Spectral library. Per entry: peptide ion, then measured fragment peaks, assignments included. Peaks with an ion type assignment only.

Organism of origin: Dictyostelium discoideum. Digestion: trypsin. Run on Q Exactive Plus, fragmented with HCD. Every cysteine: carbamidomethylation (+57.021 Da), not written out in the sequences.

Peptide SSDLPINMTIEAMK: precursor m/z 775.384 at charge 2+
129.103 7 y1-18
130.087 6 y1-17
147.076 6 a2
147.113 12 y1
157.061 24 b2-18
175.072 9 b2
183.149 28 int LP-28
201.123 12 int DL-28
211.144 12 int LP
215.138 4 int TI
228.133 3 int IN
229.117 3 int DL
243.134 3 int IE
246.090 5 int NM
272.088 56 b3-18
278.153 8 y2
290.098 100 b3
314.171 2 int IEA
325.187 21 int PIN
329.128 8 int NMT-18
347.138 2 int NMT
349.190 10 y3
375.188 27 a4
385.172 5 b4-18
403.183 40 b4
415.217 3 int TIEA
456.226 4 int PINM
460.224 4 y4-18
478.232 11 y4
500.234 4 b5
557.275 5 int PINMT
574.296 31 y10^2+
591.317 7 y5
613.318 3 b6
630.838 6 y11^2+
670.359 2 int PINMTI
688.348 2 y12^2+
692.364 11 y6
766.379 6 parent-18^2+
823.405 9 y7
858.403 2 b8
937.449 23 y8
1050.530 10 y9
1147.586 99 y10
1375.689 3 y12
ID confidence: 99%

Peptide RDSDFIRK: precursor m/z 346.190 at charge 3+
129.102 85 y1-18
130.087 66 y1-17
147.113 93 y1
255.109 9 b2-17
272.134 34 b2
282.185 76 y4^2+
303.214 15 y2
359.168 33 b3
416.299 41 y3
457.161 9 b4-17
474.193 100 b4
563.372 14 y4
ID confidence: 99%

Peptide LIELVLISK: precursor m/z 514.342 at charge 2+
129.103 15 y1-18
130.086 6 y1-17
147.112 7 y1
173.129 33 int IS-28
185.166 5 int LV-28
199.181 100 a2
201.124 19 int IS
213.160 8 int LV
215.139 10 int IE-28
216.135 2 y2-18
227.175 43 b2
234.145 20 y2
243.133 21 int IE
324.193 7 int ELV-18
326.245 3 int LVL
342.202 20 int ELV
347.228 11 y3
356.218 13 b3
455.288 12 int IELV
457.802 2 y8^2+
460.314 13 y4
469.305 6 b4
559.387 10 y5
568.371 7 b5
672.465 15 y6
801.509 92 y7
914.598 7 y8
ID confidence: 99%

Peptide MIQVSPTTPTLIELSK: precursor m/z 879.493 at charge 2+
129.102 12 y1-18
181.097 11 int PT-18
183.114 7 int LS-18
199.108 7 int PT
200.140 9 int QV-28
201.125 5 int LS
215.139 6 int TL
217.137 61 a2
228.134 23 int QV
234.145 12 y2
242.150 11 int IQ
245.132 26 b2
297.156 7 int QVS-18
312.193 11 int PTL
315.169 6 int QVS
347.232 6 y3
373.190 86 b3
472.261 30 b4
476.275 10 y4
559.290 52 b5
757.423 10 y14^2+
757.930 10 y14^2+ iso1
900.542 24 y8
1199.687 100 y11
1286.719 63 y12
ID confidence: 99%

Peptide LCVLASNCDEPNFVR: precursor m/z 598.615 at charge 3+
133.043 14 immonium C(cam)
158.092 4 y1-17
174.087 5 int SN-28
175.119 33 y1
185.164 12 int VL-28
199.108 3 int EP-28
202.083 17 int SN
212.102 15 int PN
213.159 4 int VL
227.103 4 int EP
232.111 5 int CV-28
246.127 4 a2
260.106 4 int CV
274.122 34 b2
274.187 14 y2
316.680 28 y5^2+
359.171 4 int PNF
373.191 34 b3
421.257 8 y3
444.231 9 int CVLA
477.142 4 int SNCD
486.278 16 b4
518.730 5 y8^2+
535.304 15 y4
557.313 21 b5
615.330 4 y5-17
632.352 100 y5
743.386 10 y6-18
761.394 24 y6
876.425 31 y7
1162.493 4 b10
ID confidence: 99%